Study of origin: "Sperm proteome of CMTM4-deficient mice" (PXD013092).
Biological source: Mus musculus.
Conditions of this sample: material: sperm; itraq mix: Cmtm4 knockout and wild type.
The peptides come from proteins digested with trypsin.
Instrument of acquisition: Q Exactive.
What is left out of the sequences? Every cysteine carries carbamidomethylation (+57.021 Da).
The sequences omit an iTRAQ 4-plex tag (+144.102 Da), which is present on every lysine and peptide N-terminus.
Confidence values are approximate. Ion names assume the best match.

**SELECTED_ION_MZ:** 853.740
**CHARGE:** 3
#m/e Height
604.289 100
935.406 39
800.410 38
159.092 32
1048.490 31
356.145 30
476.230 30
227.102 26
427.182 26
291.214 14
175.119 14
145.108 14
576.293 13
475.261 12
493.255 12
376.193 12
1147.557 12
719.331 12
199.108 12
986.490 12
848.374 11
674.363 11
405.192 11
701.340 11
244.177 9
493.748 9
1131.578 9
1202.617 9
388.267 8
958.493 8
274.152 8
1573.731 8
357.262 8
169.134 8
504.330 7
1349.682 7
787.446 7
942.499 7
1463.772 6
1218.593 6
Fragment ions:
cleaved tag 145.108
immonium W 159.092
y1 175.119
internal-PE-CO 199.108
internal-PE 227.102
b1 274.152
internal-PEE 356.145
y4 376.193
b2 405.192
internal-PEEA 427.182
y5 475.261
b3 476.230
a4 576.293
b4 604.289
b5 701.340
y7 719.331
b6 800.410
y8 848.374
y9 935.406
a7 958.493
b7 986.490
y10 1048.490
y11 1147.557
y12 1218.593
y15 1573.731
Top hit: EMAQPVWPEEAVLSEDEVGGSR (confident, 99%)
Mods: only the fixed ones; Monoisotopic mass: 2558.2081 Da; Intensity explained: 80%; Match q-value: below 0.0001; Species: Mus musculus; Residues the ladder does not order: P8-E10, D16-E17, G19-S21